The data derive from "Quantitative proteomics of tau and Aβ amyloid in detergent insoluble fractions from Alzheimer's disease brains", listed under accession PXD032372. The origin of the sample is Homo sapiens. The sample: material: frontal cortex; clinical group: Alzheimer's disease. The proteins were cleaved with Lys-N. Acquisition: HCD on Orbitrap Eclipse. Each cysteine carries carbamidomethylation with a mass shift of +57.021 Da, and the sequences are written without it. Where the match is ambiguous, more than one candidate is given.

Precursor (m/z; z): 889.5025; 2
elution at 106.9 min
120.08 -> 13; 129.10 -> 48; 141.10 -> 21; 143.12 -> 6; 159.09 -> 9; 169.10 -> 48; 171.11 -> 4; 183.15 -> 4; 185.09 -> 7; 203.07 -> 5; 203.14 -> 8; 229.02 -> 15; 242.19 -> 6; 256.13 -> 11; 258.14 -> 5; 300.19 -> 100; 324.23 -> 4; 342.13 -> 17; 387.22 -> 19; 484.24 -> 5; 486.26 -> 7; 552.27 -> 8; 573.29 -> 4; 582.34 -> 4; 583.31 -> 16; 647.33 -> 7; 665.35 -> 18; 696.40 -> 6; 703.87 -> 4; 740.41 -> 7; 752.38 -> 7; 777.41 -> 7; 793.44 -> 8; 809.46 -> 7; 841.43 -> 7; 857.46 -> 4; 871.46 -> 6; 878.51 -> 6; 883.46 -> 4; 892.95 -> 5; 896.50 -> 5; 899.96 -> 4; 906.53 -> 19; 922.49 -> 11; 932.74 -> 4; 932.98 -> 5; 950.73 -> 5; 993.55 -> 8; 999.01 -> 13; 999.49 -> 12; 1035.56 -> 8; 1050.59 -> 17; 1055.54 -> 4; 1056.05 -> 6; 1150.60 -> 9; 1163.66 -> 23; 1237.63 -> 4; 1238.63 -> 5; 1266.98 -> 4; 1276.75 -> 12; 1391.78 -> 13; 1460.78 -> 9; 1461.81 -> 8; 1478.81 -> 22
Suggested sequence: KLPEDPLLSGLLDSPAL - 0.99
Modifications: none
Elemental formula: C81H136N18O26
Precursor mass error: +1.8 ppm
Share of listed intensity explained: 60%
Backbone bonds with an ion: 11 of 16
Measured neutral mass: 1776.990 Da
Peak labels: {"internal PA-CO": 141.10, "internal GL-CO": 143.12, "internal PA": 169.10, "internal GL": 171.11, "internal SP": 185.09, "internal DS": 203.07, "y2": 203.14, "b2": 242.19, "internal SPA": 256.13, "internal LSG": 258.14, "y3": 300.19, "internal PLL": 324.23, "internal PED": 342.13, "y4": 387.22, "y5-H2O": 484.24, "internal PEDPL": 552.27, "b11^2+": 582.34, "b5": 583.31, "internal PEDPLL": 665.35, "b13^2+": 696.40, "b7": 793.44, "b8": 906.53, "b9": 993.55, "b10": 1050.59, "b11": 1163.66, "b12": 1276.75, "b13": 1391.78, "b14": 1478.81}